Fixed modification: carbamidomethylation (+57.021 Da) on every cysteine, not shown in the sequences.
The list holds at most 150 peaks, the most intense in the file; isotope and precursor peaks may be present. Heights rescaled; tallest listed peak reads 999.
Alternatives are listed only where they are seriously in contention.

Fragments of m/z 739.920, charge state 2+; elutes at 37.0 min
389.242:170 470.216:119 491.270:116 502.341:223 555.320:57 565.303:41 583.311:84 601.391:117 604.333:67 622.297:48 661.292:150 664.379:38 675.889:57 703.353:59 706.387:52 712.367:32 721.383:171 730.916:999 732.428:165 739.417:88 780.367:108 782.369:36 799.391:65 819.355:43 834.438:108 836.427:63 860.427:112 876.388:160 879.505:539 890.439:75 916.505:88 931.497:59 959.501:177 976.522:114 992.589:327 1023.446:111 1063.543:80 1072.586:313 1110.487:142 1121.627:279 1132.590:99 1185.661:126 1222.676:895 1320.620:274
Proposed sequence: QKTELFMVLIEK, 99%
PTMs: none
Elemental formula: C68H115N15O19S
Calculated mass: 1477.8214 Da
Bond coverage: 8 of 11
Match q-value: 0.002
Measured neutral mass: 1477.825 Da
Identified fragments: y3 389.242 | b4-NH3 470.216 | int(LFMV) 491.270 | b5-NH3 583.311 | y5 601.391 | y11^2 675.889 | prec-H2O^2 730.916 | y6 732.428 | b7-H2O 860.427 | y7 879.505 | b8-H2O 959.501 | y8 992.589 | b9-H2O 1072.586 | y9 1121.627 | b10-H2O 1185.661 | y10 1222.676

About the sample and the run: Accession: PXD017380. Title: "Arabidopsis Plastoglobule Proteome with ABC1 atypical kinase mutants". Species: Arabidopsis thaliana. The sample: strain: Col-0; time: 2.5 weeks growth; medium: soil, 16 hour photoperiod. Protease used: trypsin. These spectra were measured on Q Exactive.